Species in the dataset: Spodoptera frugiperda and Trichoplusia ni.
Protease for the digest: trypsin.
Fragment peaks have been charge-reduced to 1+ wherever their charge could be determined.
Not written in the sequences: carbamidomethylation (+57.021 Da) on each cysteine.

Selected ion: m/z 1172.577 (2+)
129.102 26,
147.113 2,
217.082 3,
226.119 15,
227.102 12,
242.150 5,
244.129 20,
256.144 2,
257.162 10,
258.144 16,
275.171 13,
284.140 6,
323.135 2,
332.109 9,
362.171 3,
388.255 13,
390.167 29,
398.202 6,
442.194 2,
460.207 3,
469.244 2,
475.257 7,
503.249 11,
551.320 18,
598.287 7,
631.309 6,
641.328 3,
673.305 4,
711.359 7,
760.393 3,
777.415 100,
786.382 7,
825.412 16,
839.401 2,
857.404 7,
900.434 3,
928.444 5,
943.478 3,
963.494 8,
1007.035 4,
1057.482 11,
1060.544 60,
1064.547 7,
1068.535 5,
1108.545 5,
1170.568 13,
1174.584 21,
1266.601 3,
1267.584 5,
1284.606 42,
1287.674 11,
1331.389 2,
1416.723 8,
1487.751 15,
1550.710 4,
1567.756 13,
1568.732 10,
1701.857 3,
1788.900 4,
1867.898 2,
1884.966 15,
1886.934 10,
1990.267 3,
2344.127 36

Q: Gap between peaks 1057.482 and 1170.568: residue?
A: Observed difference: 113.086. Matching residue: leucine or isoleucine (L/I). Residue mass: 113.084.

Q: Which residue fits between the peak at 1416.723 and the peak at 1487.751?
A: Here the gap is 71.028, a match for alanine (A) with its residue mass of 71.037.

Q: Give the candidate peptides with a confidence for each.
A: TDDKPSGGVAELNPWPEYIQK
Assignment confidence: secure

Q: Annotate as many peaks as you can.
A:
m/z 129.102: y1-H2O
m/z 147.113: y1
m/z 217.082: b2
m/z 227.102: internal PE
m/z 242.150: internal IQ
m/z 244.129: internal DK
m/z 256.144: internal PW-CO
m/z 257.162: y2-H2O
m/z 258.144: y2-NH3
m/z 275.171: y2
m/z 284.140: internal PW
m/z 332.109: b3
m/z 388.255: y3
m/z 390.167: internal PEY
m/z 398.202: internal PSGGV
m/z 442.194: b4-H2O
m/z 460.207: b4
m/z 469.244: internal PSGGVA
m/z 503.249: internal PEYI
m/z 551.320: y4
m/z 631.309: internal PEYIQ
m/z 760.393: y6-NH3
m/z 777.415: y6
m/z 786.382: internal PWPEYI
m/z 839.401: b9-H2O
m/z 857.404: b9
m/z 928.444: b10
m/z 963.494: y7
m/z 1007.035: y18(2+)
m/z 1057.482: b11
m/z 1060.544: y8
m/z 1064.547: y19(2+)
m/z 1170.568: b12
m/z 1174.584: y9
m/z 1266.601: b13-H2O
m/z 1267.584: b13-NH3
m/z 1284.606: b13
m/z 1287.674: y10
m/z 1416.723: y11
m/z 1487.751: y12
m/z 1550.710: b15-NH3
m/z 1567.756: b15
m/z 1867.898: y17-NH3
m/z 1884.966: y17

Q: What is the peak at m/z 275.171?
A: The ion observed at m/z 275.171 is y2. It represents the last 2 residues (QK), charge 1+.

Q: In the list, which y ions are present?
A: y1, y2, y3, y4, y6, y7, y8, y9, y10, y11, y12, y17, y18 and y19.